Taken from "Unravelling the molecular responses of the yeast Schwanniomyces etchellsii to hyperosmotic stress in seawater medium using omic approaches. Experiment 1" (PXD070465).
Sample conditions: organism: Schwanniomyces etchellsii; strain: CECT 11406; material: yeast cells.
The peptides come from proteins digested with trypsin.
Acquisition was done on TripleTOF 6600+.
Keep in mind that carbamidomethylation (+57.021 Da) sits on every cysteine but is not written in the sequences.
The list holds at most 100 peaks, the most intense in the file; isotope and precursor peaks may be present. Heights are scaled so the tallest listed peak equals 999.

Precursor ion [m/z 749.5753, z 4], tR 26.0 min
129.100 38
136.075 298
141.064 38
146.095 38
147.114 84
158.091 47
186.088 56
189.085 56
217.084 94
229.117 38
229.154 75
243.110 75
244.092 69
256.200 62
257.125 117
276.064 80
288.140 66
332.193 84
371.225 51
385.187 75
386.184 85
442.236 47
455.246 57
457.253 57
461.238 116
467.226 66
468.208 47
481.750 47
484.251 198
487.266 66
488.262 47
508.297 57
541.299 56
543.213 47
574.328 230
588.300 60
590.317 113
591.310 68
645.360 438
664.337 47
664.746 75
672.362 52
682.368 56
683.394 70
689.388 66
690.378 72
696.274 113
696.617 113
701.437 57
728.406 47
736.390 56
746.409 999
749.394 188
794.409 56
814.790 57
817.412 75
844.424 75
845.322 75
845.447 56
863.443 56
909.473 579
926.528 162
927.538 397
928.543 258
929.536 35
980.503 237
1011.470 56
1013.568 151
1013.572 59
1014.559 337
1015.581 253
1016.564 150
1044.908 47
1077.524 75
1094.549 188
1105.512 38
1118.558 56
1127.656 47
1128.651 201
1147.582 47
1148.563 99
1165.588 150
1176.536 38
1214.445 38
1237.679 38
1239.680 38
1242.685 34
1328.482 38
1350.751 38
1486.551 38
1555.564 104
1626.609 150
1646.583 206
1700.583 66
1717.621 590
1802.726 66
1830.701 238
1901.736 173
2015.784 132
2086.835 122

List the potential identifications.
1. CDIECHFHNDTGCAIANAYTALEGGAK (prob. 99%)

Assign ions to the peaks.
147.114 -> y1 | 332.193 -> y4 | 461.238 -> y5 | 574.328 -> y6 | 645.360 -> y7 | 746.409 -> y8 | 909.473 -> y9 | 455.246 -> y9++ | 980.503 -> y10 | 1094.549 -> y11 | 1165.588 -> y12 | 276.064 -> b2 | 1328.482 -> b10 | 664.746 -> b10++ | 1486.551 -> b12 | 1646.583 -> b13 | 1717.621 -> b14 | 1830.701 -> b15 | 1901.736 -> b16 | 2015.784 -> b17 | 2086.835 -> b18 | 696.274 -> b18+++ | 728.406 -> y8-H2O | 481.750 -> y10-H2O++ | 1077.524 -> y11-NH3 | 1147.582 -> y12-H2O | 1148.563 -> y12-NH3 | 814.790 -> b13-H2O++ | 1700.583 -> b14-NH3 | 158.091 -> int(AN-CO) | 186.088 -> int(AN) | 217.084 -> int(DT) | 229.117 -> int(DI) | 244.092 -> int(EGG) | 136.075 -> immonium Y
Likely also present: AANQVYTIQQLSPEQVNIVK, charge 3, m/z 748.41; its peaks: 257.125 -> b3 | 385.187 -> b4 | 484.251 -> b5 | 926.528 -> y8 | 1013.568 -> y9